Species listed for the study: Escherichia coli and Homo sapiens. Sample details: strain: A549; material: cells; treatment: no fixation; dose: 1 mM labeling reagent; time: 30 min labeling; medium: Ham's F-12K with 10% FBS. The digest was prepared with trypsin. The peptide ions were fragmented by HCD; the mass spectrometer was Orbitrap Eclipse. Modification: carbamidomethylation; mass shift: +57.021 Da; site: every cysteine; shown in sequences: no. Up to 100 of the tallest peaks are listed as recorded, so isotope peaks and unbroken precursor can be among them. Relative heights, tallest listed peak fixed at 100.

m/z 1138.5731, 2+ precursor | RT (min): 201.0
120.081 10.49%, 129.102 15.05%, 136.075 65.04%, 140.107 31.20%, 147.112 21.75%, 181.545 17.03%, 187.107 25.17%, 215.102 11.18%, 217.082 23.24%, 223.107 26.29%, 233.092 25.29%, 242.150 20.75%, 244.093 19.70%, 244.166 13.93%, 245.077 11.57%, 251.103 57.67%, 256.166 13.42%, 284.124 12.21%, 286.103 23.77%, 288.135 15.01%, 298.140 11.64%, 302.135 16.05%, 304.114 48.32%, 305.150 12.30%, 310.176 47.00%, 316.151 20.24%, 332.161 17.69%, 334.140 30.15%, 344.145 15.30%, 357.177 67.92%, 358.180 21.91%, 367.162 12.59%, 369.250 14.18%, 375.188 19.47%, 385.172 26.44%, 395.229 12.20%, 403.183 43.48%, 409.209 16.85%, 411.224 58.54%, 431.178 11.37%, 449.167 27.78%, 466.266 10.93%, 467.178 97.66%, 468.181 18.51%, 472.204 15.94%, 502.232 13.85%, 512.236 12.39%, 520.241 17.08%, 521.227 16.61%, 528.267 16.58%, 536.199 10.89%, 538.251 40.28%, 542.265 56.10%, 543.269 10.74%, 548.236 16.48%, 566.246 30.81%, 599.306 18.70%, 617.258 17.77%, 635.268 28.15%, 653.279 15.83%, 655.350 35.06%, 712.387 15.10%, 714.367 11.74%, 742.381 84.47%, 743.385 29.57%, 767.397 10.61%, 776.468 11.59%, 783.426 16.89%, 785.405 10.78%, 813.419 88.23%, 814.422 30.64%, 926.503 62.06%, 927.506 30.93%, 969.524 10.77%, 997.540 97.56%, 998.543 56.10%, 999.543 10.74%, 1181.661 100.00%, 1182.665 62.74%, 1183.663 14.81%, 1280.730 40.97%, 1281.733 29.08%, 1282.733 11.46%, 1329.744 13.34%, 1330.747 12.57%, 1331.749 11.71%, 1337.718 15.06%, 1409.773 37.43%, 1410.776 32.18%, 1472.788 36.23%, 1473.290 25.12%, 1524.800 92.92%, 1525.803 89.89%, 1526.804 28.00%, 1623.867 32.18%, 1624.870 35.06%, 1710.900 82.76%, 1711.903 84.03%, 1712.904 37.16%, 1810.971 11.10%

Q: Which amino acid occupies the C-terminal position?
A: Lysine (K).

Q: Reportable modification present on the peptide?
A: Yes - propionylation on K11.

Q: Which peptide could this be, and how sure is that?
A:
#1 YSTDVSVDEVK[Propionyl]ALASLMTYK: 0.90

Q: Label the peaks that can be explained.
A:
129.102,y(1)-H2O
136.075,imm Y
147.112,y(1)
187.107,int. VS
215.102,int. DV
217.082,int. TD
223.107,a(2)
233.092,b(2)-H2O
245.077,int. DE
251.103,b(2)
256.166,int. K[Propionyl]A
284.124,int. DVS-H2O
286.103,int. STD-H2O
298.140,int. TDV-H2O
302.135,int. DVS
304.114,int. STD
310.176,y(2)
316.151,int. TDV
334.140,b(3)-H2O
344.145,int. VDE
369.250,int. K[Propionyl]AL
403.183,int. STDV
411.224,y(3)
431.178,int. SVDE
449.167,b(4)-H2O
467.178,b(4)
468.181,b(4) iso1
528.267,int. DEVK[Propionyl]
538.251,a(5)
542.265,y(4)
543.269,y(4) iso1
548.236,b(5)-H2O
566.246,b(5)
635.268,b(6)-H2O
653.279,b(6)
655.350,y(5)
742.381,y(6)
743.385,y(6) iso1
813.419,y(7)
814.422,y(7) iso1
926.503,y(8)
927.506,y(8) iso1
997.540,y(9)
998.543,y(9) iso1
999.543,y(9) iso2
1181.661,y(10)
1182.665,y(10) iso1
1183.663,y(10) iso2
1280.730,y(11)
1281.733,y(11) iso1
1282.733,y(11) iso2
1409.773,y(12)
1410.776,y(12) iso1
1524.800,y(13)
1525.803,y(13) iso1
1526.804,y(13) iso2
1623.867,y(14)
1624.870,y(14) iso1
1710.900,y(15)
1711.903,y(15) iso1
1712.904,y(15) iso2

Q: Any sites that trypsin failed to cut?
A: Zero missed sites.

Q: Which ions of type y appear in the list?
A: y1, y2, y3, y4, y5, y6, y7, y8, y9, y10, y11, y12, y13, y14 and y15.